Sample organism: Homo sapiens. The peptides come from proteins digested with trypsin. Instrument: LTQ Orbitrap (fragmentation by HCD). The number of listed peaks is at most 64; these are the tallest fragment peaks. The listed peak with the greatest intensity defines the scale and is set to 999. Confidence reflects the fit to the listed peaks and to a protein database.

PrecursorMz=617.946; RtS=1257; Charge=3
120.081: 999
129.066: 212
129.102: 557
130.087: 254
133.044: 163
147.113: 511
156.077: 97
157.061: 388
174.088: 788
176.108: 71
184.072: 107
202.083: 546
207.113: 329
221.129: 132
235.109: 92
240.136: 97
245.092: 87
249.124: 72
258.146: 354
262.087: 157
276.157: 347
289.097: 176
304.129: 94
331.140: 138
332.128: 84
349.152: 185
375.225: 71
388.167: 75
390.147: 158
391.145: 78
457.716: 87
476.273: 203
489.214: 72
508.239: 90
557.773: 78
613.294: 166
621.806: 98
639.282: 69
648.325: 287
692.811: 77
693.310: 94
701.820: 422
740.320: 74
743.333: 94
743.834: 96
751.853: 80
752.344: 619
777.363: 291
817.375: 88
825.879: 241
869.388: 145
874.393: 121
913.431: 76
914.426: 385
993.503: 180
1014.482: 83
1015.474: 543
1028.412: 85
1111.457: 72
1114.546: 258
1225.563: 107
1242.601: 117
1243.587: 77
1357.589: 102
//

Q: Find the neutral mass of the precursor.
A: Evaluating 3 × (m/z − 1.00728) gives 1850.816 Da.

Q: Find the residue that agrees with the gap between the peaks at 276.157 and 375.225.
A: They sit 99.068 apart, and that matches valine (V) (residue mass 99.068).

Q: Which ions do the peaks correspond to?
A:
  120.08 Imm-F
  129.10 y1-H2O
  130.09 y1-NH3
  133.04 Imm-C(cam)
  147.11 y1
  174.09 a2
  184.07 b2-H2O
  202.08 b2
  207.11 internal-SF-CO
  221.13 internal-FT-CO
  235.11 internal-SF
  249.12 internal-FT
  258.15 y2-H2O
  262.09 internal-TC[Carbamidomethyl]
  276.16 y2
  289.10 internal-C[Carbamidomethyl]Q
  331.14 b3-H2O
  332.13 b3-NH3
  349.15 b3
  375.23 y3
  388.17 internal-C[Carbamidomethyl]QV
  390.15 internal-TC[Carbamidomethyl]Q
  457.72 y8²⁺
  476.27 y4
  489.21 internal-TC[Carbamidomethyl]QV
  508.24 y9²⁺
  557.77 y10²⁺
  613.29 y11-NH3²⁺
  621.81 y11²⁺
  648.33 y6
  692.81 y12-H2O²⁺
  693.31 y12-NH3²⁺
  701.82 y12²⁺
  743.33 y13-H2O²⁺
  743.83 y13-NH3²⁺
  752.34 y13²⁺
  777.36 y7
  825.88 y14²⁺
  869.39 y15²⁺
  914.43 y8
  1015.47 y9
  1114.55 y10
  1242.60 y11

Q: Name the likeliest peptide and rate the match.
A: NSFTC[Carbamidomethyl]QVTHEGDTVEK 0.99